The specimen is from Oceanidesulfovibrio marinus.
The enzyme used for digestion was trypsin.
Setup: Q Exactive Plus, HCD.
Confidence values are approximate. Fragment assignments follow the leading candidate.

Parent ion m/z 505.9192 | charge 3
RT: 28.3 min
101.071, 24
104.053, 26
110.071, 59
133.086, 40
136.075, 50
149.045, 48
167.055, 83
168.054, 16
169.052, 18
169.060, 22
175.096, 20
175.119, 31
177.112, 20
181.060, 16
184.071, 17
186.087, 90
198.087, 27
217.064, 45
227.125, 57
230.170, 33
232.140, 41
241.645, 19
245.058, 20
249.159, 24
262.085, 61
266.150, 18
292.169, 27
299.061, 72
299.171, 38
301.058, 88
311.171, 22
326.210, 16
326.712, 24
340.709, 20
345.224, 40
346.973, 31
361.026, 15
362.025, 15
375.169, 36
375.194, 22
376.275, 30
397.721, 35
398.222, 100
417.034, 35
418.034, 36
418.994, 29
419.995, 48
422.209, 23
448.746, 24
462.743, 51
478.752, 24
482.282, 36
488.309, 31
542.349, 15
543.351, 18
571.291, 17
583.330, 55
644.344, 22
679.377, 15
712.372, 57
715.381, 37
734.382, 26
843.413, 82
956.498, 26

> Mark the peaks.
y1 +R 175.119, y2 +G 232.140, y3 +L 345.224, y4 +H 482.282, y4(2+) 241.645, y5 +T 583.330, y5(2+) 292.169, y6 +E 712.372, y7 +M 843.413, y7(2+) 422.209, y8 +I 956.498, y8(2+) 478.752, y10(2+) +GQ 571.291, b2 +M[Oxidation]N 262.085, b3 +I 375.169, b2-64 198.087, b2-17 245.058, b3-64 311.171, internal IGQ 299.171, immonium Q 101.071, immonium M 104.053, immonium H 110.071

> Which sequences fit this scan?
M[Oxidation]NIGQIMETHLGR (firm, 99%)

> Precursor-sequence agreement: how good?
Theoretical m/z 505.9184; mass error +1.6 ppm.

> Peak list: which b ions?
b2 and b3.

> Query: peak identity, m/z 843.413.
The peak at m/z 843.413 is assigned to y7, which represents the last 7 residues (METHLGR), charge 1+.

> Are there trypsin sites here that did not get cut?
None present.